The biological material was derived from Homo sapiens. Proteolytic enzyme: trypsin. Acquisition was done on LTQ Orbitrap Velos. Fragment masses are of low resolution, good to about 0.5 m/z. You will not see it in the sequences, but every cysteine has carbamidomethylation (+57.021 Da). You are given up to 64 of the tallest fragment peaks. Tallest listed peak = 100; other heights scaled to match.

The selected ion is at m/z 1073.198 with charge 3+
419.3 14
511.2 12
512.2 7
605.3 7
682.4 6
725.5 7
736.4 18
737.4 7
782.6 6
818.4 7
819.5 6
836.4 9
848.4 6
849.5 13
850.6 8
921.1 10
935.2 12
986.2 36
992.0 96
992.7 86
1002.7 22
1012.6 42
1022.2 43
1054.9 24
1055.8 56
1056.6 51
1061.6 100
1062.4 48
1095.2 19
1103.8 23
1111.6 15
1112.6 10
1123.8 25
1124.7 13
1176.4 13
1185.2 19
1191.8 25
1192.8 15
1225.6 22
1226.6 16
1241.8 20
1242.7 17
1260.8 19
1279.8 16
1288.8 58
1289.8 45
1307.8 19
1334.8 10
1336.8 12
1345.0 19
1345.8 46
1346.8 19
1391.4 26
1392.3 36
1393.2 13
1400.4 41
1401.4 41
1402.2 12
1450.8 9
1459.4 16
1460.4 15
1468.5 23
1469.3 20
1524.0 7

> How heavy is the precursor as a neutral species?
A neutral mass of 3216.572 Da follows from (m/z − 1.00728) × 3.

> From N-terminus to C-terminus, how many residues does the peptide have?
27 residues.

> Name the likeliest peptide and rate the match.
1) EDGNILGHK[+8.0142]LEYNYNSHNVYIMADK[+8.0142]QK[+8.0142] (firm, 99%)

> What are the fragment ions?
[(419.3, "y3"), (511.2, "b5-H2O"), (605.3, "y5"), (725.5, "y12++"), (736.4, "y6"), (782.6, "y13++"), (818.4, "b8-H2O"), (836.4, "b8"), (849.5, "y7"), (850.6, "y7 M+1"), (921.1, "y15++"), (935.2, "y23+++"), (992.0, "y25+++"), (1002.7, "y16++"), (1012.6, "y8"), (1022.2, "b26+++"), (1103.8, "b19++"), (1111.6, "y9"), (1112.6, "y9 M+1"), (1123.8, "y18++"), (1185.2, "b20++"), (1191.8, "y19++"), (1225.6, "y10"), (1226.6, "y10 M+1"), (1241.8, "b21++"), (1279.8, "y21-H2O++"), (1288.8, "y21++"), (1345.0, "y22++"), (1391.4, "b24-H2O++"), (1400.4, "b24++"), (1468.5, "b25++")]

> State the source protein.
Green fluorescent protein (GFP, P42212, Aequorea victoria), residues 132 to 158.

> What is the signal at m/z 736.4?
m/z 736.4: y6, the last 6 residues (MADKQK), charge 1+.